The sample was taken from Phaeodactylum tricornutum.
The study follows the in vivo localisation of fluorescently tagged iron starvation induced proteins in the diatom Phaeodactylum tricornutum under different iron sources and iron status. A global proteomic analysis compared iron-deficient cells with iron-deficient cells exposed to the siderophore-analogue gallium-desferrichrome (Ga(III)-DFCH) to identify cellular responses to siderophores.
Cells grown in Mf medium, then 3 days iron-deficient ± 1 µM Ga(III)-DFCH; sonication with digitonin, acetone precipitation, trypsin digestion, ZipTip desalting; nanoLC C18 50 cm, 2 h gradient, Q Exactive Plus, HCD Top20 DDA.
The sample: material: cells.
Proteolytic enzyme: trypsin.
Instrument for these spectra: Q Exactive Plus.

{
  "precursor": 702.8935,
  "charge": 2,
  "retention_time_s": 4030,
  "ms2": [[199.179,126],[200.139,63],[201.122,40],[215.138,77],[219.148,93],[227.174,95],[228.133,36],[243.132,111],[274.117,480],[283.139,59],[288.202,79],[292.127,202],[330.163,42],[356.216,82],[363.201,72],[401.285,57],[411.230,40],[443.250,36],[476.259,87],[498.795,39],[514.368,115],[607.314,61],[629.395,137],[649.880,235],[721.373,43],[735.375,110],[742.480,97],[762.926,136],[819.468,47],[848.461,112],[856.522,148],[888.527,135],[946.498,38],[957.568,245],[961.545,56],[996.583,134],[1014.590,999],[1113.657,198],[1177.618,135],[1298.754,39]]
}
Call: GSFVGTNLDLILR
How sure: secure, 99%
Modified residues: none
Elemental formula: C63H105N17O19
Calculated mass: 1403.7773 Da
Error: -3.4 ppm
Cleavages seen: 9 of 12
Source protein: Isochorismatase-like domain-containing protein (PTTT1_LOCUS46087, A0A8J9TCG9)
Position in protein: 140-152
Protein's organism: Phaeodactylum tricornutum
Observed mass: 1403.772 Da
Stretches of unproven order: G1-F3, L12-R13
Ion assignments: 288.202 [y2], 401.285 [y3], 514.368 [y4], 629.395 [y5], 742.480 [y6], 856.522 [y7], 957.568 [y8], 1014.590 [y9], 1113.657 [y10], 292.127 [b3], 996.583 [y9-H2O], 498.795 [y9-H2O^2+], 274.117 [b3-H2O], 199.179 [int(LI-CO)], 200.139 [int(NL-CO)], 227.174 [int(LI)], 228.133 [int(NL)]